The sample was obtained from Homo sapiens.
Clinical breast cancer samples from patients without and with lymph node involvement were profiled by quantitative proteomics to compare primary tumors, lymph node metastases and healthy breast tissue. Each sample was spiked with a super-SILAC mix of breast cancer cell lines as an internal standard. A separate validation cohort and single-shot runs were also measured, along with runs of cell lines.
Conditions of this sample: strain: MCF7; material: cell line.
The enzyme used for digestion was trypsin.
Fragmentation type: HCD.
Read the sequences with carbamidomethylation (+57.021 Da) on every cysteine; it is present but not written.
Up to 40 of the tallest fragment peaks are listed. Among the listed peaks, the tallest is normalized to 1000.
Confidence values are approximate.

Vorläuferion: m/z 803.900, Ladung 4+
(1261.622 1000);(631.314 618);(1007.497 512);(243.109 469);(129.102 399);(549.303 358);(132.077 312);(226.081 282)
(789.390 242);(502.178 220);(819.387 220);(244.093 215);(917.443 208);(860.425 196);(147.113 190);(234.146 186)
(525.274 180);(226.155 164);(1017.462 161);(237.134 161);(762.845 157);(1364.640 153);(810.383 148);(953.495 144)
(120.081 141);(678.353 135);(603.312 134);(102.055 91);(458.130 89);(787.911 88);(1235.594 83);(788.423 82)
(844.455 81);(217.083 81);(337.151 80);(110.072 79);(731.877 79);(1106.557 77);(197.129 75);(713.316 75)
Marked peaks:
147.11 y(1)+ +K
234.15 y(2)+ +S
549.30 y(5)+ +PAF
678.35 y(6)+ +E
525.27 y(9)++ +GWK
1261.62 y(11)+ +PD
631.31 y(11)++
787.91 y(14)++ +LTV
844.46 y(15)++ +L
243.11 b(2)+ +NQ
762.85 b(13)++
819.39 b(14)++ +L
129.10 y(1)-H2O+
788.42 y(7)-H2O+
226.08 b(2)-NH3+
810.38 b(14)-H2O++
917.44 b(16)-H2O++
197.13 internal-VP
217.08 internal-ES
226.16 internal-KP
244.09 internal-EN
102.06 immonium E
120.08 immonium F
Rank 1: NQKPKPENQDESELLTVPDGWKEPAFSK selected as M+1
How sure: possible, 60%
Could also be: NQKPKPEN[+0.9840]QDESELLTVPDGWKEPAFSK [unlikely, 15%]; NQKPKPENQ[+0.9840]DESELLTVPDGWKEPAFSK [unlikely, 10%]; another sequence or form [unlikely, 15%]
From protein: KRR1 small subunit processome component homolog (KRR1, Q13601)